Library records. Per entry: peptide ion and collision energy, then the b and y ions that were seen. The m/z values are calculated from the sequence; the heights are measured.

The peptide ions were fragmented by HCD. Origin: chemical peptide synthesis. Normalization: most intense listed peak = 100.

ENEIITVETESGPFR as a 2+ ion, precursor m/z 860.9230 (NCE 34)
175.119 12 y1
244.093 44 b2
322.187 1 y2
373.135 90 b3
419.240 6 y3
476.262 13 y4
486.219 19 b4
563.294 29 y5
599.304 2 b5
692.336 9 y6
700.351 1 b6
793.384 27 y7
799.420 1 b7
922.427 53 y8
1021.495 33 y9
1122.543 100 y10
1235.627 72 y11
1348.711 13 y12
1477.753 4 y13

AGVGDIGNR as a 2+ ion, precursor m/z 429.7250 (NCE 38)
129.066 21 b2
175.119 64 y1
228.134 7 b3
346.183 25 y3
459.267 95 y4
574.294 20 y5
631.316 100 y6
730.384 9 y7
787.406 8 y8

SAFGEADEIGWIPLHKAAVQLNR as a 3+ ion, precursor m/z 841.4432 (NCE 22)
159.076 11 b2
175.119 2 y1
306.145 18 b3
363.166 10 b4
402.246 2 y3
450.275 3 y8++
492.209 17 b5
518.804 5 y9++
530.305 2 y4
563.246 9 b6
623.873 72 y11++
629.373 3 y5
678.273 6 b7
680.415 23 y12++
700.410 2 y6
771.447 6 y7
773.454 17 y13++
801.965 100 y14++
807.316 12 b8
858.507 33 y15++
920.400 17 b9
923.028 20 y16++
977.421 6 b10
980.542 45 y17++
1016.060 55 y18++
1080.582 17 y19++
1109.092 53 y20++
1182.627 13 y21++
1246.738 4 y11
1276.584 7 b12

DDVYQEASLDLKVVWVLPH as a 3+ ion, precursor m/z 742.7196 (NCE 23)
156.077 13 y1
231.061 22 b2
253.130 69 y2
330.130 64 b3
366.214 16 y3
465.282 8 y4
493.193 17 b4
545.842 6 y9++
603.356 10 y10++
651.361 18 y5
703.414 20 y12++
738.864 7 b13++
738.932 39 y13++
750.294 7 b6
750.430 9 y6
803.454 52 y14++
849.498 9 y7
867.483 75 y15++
949.015 100 y16++
998.549 17 y17++
1405.820 6 y12

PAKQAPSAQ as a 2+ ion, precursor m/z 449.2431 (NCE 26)
147.076 100 y1
218.114 23 y2
402.198 41 y4
496.288 28 b5
729.389 39 y7
751.410 76 b8
800.426 29 y8